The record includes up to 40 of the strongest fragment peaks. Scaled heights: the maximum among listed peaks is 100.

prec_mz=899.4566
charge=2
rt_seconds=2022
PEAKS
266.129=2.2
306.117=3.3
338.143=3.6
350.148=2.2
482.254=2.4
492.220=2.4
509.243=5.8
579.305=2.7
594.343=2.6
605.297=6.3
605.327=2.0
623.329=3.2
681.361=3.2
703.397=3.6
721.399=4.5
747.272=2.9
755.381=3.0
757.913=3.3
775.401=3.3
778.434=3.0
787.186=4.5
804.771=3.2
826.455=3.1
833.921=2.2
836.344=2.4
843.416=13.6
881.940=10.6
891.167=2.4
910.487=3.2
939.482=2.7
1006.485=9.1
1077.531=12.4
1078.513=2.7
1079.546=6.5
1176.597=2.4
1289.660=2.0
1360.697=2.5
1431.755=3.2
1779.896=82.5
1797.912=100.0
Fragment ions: 843.416 y8; 1006.485 y9 +Y; 1077.531 y10 +A; 1176.597 y11 +V; 1289.660 y12 +L; 1360.697 y13 +A; 1431.755 y14 +A; 266.129 b2 +QH; 509.243 b5 +TAA; 721.399 b7 +LV; 350.148 b3-17; 492.220 b5-17; 605.297 b6-17; 703.397 b7-18; 775.401 b8-17; 1797.912 p
Potential peptides:
* QHTAALVAYGHGGNVFR, 99%
Modifications: none; Formula: C80H120N26O22; Calculated mass: 1796.9070 Da; Mass error: -4.7 ppm; Explained intensity: 52%; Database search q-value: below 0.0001

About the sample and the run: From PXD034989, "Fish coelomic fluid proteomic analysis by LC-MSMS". Protease for the digest: trypsin. These spectra were measured on timsTOF Pro.